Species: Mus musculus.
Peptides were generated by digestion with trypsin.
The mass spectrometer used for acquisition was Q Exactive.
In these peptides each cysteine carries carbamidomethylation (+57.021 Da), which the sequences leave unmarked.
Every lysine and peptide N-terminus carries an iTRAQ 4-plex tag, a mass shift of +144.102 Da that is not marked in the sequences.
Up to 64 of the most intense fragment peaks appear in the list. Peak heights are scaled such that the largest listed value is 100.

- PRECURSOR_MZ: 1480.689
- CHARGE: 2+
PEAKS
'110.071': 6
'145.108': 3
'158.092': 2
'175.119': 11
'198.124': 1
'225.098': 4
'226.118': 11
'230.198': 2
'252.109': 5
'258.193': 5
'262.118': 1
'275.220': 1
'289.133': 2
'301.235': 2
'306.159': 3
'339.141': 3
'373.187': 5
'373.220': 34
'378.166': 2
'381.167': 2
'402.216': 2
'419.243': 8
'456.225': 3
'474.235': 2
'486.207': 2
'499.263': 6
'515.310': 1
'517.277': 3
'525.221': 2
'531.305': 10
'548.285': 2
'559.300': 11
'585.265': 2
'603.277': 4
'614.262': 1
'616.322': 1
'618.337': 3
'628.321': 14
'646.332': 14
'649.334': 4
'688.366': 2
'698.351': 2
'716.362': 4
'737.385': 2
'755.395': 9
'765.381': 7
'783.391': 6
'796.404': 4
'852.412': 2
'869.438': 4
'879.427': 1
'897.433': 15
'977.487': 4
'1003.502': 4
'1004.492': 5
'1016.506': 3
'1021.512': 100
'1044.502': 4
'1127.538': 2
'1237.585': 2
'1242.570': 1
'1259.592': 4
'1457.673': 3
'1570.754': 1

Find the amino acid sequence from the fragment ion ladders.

At charge 2+, a precursor m/z of 1480.689 gives a neutral mass of 2959.363 Da.

Starting from water plus a proton (19.018), the y series reads from the C-terminus:
y1 175.119: +156.101 = R
y2 306.159: +131.040 = M
y3 419.243: +113.084 = L/I
y4 548.285: +129.042 = E
y5 649.334: +101.049 = T
y6 796.404: +147.070 = F
y8 1021.512: +225.108 = a gap that may be P + Q (this step gives no order)
y10 1237.585: +216.073 = a gap that may be D + T, or E + S (this step gives no order)
y12 1457.673: +220.088 = a gap that may be G + Y (this step gives no order)
y13 1570.754: +113.081 = L/I
From: last y ion; to: whole peptide (MH+); difference: 1389.62 = a stretch of undetermined residues

b ladder as read from the N-terminus, with a proton (1.007) as the base:
b1 258.193: +257.186 = L/I with the terminal +144.10
b2 373.220: +115.027 = D
b3 559.300: +186.080 = W
b4 646.332: +87.032 = S
b5 783.391: +137.059 = H
b6 897.433: +114.042 = N
b7 1044.502: +147.069 = F
b9 1259.592: +215.090 = a gap that may be N + T, or Q + S (this step gives no order)

b 1259.592 plus y 1570.754 differs from the neutral mass plus two protons by 131.03 = M

The steps fix LDWSHNF[215.090]ML[220.088][216.073][225.108]FTELMR, where a mass stands for residues that they leave open. L = Leu or Ile.

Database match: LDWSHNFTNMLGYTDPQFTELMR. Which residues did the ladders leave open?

215.090: TN, 215.091 by calculation
220.088: GY, 220.085 by calculation
216.073: TD, 216.075 by calculation
225.108: PQ, 225.111 by calculation
Its calculated mass is 2959.375 Da, and the precursor gives 2959.363.

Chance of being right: 0.99
Ions assigned: 175.119 is y1, 306.159 is y2, 419.243 is y3, 548.285 is y4, 649.334 is y5, 796.404 is y6, 1021.512 is y8, 1237.585 is y10, 1457.673 is y12, 1570.754 is y13, 258.193 is b1, 373.220 is b2, 559.300 is b3, 646.332 is b4, 783.391 is b5, 897.433 is b6, 1044.502 is b7, 1259.592 is b9, 158.092 is y1-NH3, 289.133 is y2-NH3, 402.216 is y3-NH3, 1003.502 is y8-H2O, 1004.492 is y8-NH3, 628.321 is b4-H2O, 765.381 is b5-H2O, 879.427 is b6-H2O, 1127.538 is b8-H2O, 1242.570 is b9-NH3, 230.198 is a1, 531.305 is a3, 618.337 is a4, 755.395 is a5, 869.438 is a6, 1016.506 is a7, 198.124 is int PQ-CO, 225.098 is int SH, 226.118 is int PQ, 252.109 is int HN, 262.118 is int NF, 339.141 is int SHN, 373.187 is int PQF, 378.166 is int FTE, 474.235 is int PQFT, 486.207 is int SHNF, 525.221 is int WSHN, 603.277 is int PQFTE, 716.362 is int PQFTEL, 110.071 is immonium H, 145.108 is tag ion